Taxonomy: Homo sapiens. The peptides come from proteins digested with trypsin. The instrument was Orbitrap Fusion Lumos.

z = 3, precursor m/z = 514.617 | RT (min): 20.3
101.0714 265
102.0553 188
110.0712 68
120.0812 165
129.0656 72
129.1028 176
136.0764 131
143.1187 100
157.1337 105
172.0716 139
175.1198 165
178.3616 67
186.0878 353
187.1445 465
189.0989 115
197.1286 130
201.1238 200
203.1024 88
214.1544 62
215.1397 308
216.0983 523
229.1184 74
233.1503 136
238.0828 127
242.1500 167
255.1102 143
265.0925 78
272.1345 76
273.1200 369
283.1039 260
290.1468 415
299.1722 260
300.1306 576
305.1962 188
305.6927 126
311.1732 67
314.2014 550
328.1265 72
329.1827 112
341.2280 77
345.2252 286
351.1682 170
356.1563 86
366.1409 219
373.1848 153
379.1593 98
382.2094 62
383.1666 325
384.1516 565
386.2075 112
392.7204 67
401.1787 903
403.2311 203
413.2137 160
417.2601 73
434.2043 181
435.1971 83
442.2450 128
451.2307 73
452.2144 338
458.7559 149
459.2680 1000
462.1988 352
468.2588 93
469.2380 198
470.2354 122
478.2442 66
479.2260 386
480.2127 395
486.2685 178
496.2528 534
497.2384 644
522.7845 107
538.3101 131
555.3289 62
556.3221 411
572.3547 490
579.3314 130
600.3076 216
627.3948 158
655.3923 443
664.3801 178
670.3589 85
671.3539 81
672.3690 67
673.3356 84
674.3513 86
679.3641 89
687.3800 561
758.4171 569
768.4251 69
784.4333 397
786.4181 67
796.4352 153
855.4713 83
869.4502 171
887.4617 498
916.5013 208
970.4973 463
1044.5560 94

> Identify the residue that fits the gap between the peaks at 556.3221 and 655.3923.
Difference 99.0702, in line with valine (V) (residue mass 99.0684).

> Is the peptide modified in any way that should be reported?
Modifications to report: none.

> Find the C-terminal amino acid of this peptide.
Arginine, written R.

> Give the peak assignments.
175.12  y1
345.23  y3
459.27  y4
572.35  y5
687.38  y6
758.42  y7
887.46  y8
679.36  y12(2+)
341.23  b3
556.32  b5
655.39  b6
784.43  b7
392.72  b7(2+)
855.47  b8
970.50  b9
442.25  y4-NH3
555.33  y5-NH3
670.36  y6-NH3
869.45  y8-H2O
538.31  b5-H2O
157.13  a2
627.39  a6
101.07  immonium Q
102.06  immonium E

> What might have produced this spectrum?
ALRQSVEADINGLR
Estimated probability: 0.99

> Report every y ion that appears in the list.
y1, y3, y4, y5, y6, y7, y8 and y12.